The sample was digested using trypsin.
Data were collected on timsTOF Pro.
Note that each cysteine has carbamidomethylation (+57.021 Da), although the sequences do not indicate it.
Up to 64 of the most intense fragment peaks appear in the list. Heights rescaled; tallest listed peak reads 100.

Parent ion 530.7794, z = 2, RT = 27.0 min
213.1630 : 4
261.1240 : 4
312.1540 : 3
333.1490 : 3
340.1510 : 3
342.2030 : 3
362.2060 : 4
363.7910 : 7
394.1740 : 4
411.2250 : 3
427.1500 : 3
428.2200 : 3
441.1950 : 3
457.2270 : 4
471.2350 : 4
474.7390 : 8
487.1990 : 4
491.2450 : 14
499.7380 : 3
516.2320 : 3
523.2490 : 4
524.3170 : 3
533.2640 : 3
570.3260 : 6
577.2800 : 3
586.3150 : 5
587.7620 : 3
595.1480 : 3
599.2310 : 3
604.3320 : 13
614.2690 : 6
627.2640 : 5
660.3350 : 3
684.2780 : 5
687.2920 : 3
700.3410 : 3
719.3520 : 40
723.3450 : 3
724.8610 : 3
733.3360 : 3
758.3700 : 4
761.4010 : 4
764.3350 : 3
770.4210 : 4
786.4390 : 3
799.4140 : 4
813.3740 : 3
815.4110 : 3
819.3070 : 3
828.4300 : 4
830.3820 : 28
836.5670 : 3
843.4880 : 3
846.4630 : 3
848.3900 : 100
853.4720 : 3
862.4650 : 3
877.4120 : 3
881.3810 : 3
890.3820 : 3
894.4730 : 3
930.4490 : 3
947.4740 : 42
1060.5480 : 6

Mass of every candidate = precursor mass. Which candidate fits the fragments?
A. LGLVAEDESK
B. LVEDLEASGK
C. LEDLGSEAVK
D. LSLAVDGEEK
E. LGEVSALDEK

B; LVEDLEASGK.

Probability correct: 99%
Annotated peaks: 213.16 b2, 342.20 b3, 362.21 y4, 457.23 b4, 491.25 y5, 586.32 y6-H2O, 604.33 y6, 719.35 y7, 830.38 y8-H2O, 848.39 y8, 930.45 y9-NH3, 947.47 y9, 1060.55 parent